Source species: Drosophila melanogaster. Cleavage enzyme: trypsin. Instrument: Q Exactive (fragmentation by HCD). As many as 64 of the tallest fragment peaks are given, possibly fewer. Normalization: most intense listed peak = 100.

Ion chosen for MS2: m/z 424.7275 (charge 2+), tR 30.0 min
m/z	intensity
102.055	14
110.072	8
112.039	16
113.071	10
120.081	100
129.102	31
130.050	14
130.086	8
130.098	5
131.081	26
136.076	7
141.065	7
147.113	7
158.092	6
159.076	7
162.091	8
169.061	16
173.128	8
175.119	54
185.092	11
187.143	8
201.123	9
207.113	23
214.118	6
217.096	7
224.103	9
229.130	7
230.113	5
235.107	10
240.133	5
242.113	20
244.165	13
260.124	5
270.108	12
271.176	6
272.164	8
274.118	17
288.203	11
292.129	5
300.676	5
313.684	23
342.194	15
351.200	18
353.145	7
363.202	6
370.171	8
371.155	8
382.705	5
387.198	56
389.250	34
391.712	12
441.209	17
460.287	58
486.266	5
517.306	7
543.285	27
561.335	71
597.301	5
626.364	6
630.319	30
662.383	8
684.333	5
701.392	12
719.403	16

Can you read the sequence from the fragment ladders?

Precursor at m/z 424.7275 and 2+, hence neutral mass 847.440 Da.

The y series is read from the C-terminus and starts from water plus a proton (19.018):
y1 175.119: +156.101 = R
y2 288.203: +113.084 = L/I
y3 389.250: +101.047 = T
y4 460.287: +71.037 = A
y5 561.335: +101.048 = T
y6 662.383: +101.048 = T
y7 719.403: +57.020 = G
End of the y ladder to MH+: 129.04 = maybe E

The steps fix [129.04 Da]GTTATLR, where a mass stands for residues that they leave open. Any L could be I.

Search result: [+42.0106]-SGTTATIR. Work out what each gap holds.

[+42.0106]-S accounts for the 129.04 gap (calc. 129.043).
The whole peptide comes to 847.440 Da, against 847.440 measured.

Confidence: 99%
Labelled peaks: 102.055 -> a1, 130.050 -> b1, 158.092 -> y1-NH3, 159.076 -> a2, 169.061 -> b2-H2O, 175.119 -> y1, 260.124 -> a3, 270.108 -> b3-H2O, 271.176 -> y2-NH3, 272.164 -> y5-H2O++, 288.203 -> y2, 351.200 -> y7-H2O++, 371.155 -> b4-H2O, 389.250 -> y3, 460.287 -> y4, 561.335 -> y5, 662.383 -> y6, 701.392 -> y7-H2O, 719.403 -> y7